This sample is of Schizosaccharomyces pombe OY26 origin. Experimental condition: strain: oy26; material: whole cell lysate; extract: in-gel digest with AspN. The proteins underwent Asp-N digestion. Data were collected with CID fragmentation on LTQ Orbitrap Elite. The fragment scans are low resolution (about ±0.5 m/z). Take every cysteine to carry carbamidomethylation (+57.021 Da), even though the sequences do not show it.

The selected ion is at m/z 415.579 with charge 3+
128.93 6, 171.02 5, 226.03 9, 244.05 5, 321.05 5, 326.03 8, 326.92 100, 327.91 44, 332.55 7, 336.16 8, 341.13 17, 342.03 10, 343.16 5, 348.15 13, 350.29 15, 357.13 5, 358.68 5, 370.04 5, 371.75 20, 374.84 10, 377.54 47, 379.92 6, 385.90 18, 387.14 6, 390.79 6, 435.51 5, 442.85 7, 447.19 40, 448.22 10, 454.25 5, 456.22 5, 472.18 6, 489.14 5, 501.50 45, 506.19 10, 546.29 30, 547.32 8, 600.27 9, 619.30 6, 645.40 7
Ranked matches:
1) DKVEKVVVSNK - 0.99
Mods: none; Elemental formula: C54H97N15O18; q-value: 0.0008; Source protein: Heat shock protein 90 homolog (swo1, P41887); Organism: Schizosaccharomyces pombe; Precursor neutral mass: 1243.715 Da
Identified fragments: {"226.03": "b2-H2O", "326.03": "b3-NH3", "341.13": "b6-H2O²⁺", "348.15": "y3", "350.29": "b6²⁺", "377.54": "y10³⁺", "447.19": "y4", "448.22": "y4 M+1", "454.25": "b4-H2O", "472.18": "b4", "501.50": "y9²⁺", "546.29": "y5", "547.32": "y5 M+1", "600.27": "b5", "645.40": "y6"}